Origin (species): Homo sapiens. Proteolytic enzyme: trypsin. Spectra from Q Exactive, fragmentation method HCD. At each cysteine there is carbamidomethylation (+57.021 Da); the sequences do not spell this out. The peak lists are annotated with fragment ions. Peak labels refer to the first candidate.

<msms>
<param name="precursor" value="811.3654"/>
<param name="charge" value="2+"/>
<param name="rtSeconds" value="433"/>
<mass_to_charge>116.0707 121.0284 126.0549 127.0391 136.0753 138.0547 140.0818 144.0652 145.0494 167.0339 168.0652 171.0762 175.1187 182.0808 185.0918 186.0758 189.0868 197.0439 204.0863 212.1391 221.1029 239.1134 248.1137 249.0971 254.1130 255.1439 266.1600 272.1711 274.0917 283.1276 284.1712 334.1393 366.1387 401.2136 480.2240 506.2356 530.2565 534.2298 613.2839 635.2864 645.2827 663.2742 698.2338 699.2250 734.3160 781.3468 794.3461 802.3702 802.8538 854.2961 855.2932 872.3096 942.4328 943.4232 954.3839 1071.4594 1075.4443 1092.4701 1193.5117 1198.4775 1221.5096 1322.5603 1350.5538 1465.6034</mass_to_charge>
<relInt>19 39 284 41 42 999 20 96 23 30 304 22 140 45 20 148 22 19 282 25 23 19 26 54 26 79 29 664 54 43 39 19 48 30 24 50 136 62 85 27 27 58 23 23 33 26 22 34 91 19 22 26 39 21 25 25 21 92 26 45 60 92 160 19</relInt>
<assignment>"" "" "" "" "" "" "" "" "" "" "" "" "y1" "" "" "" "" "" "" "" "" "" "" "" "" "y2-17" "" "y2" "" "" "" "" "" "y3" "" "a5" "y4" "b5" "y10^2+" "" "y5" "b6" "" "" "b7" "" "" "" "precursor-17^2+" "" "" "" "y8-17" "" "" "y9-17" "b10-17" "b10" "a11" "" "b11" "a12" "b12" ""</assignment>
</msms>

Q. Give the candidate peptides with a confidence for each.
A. [Gln->pyro-Glu]-QGVEHEASRDEEPR
Confidence: very high, 99%

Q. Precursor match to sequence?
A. Referenced to the computed m/z of 811.3637, the error is +2.1 ppm.

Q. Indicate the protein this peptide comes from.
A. Ly6/PLAUR domain-containing protein 3 (LYPD3, O95274), residues 282 to 295.